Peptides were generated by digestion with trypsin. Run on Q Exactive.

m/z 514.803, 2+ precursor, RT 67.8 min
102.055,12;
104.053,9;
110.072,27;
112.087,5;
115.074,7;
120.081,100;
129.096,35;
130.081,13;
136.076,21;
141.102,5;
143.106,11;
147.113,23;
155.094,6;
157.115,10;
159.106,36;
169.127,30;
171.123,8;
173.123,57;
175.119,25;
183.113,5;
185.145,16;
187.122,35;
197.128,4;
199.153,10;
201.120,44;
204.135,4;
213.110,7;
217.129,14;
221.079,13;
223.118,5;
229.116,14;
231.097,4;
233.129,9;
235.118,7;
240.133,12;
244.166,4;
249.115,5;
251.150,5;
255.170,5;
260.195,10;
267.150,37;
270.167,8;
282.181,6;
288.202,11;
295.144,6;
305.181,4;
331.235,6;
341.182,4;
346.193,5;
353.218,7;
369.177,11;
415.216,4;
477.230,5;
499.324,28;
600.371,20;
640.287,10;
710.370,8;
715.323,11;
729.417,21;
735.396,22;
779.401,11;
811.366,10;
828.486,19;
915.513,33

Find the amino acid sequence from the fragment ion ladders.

The precursor appears at m/z 514.803 with charge 2+; its neutral mass is 1027.591 Da.

Reading from the C-terminal end, the y series starts at water plus a proton (19.018):
y1 147.113: +128.095 = K
y2 260.195: +113.082 = L/I
y3 331.235: +71.040 = A
y5 499.324: +168.089 = perhaps A + P (order unknown)
y6 600.371: +101.047 = T
y7 729.417: +129.046 = E
y8 828.486: +99.069 = V
y9 915.513: +87.027 = S
Whole peptide (MH+) minus the last y ion: 113.09 = L/I

What the steps support is LSVET[168.089 Da]ALK; they leave the rest open. Each L may be isoleucine.

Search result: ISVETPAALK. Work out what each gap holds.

- PA: calculated 168.090, observed 168.089
Calculated mass 1027.591 Da; observed 1027.591 Da.

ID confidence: very strong, 99%
Explained peaks: Imm-E = 102.055; y1 = 147.113; b2-18 = 183.113; b2 = 201.120; int PAA = 240.133; y2 = 260.195; b3-18 = 282.181; y3 = 331.235; int TPAA = 341.182; int PAAL = 353.218; y5 = 499.324; y6 = 600.371; y7 = 729.417; y8 = 828.486; y9 = 915.513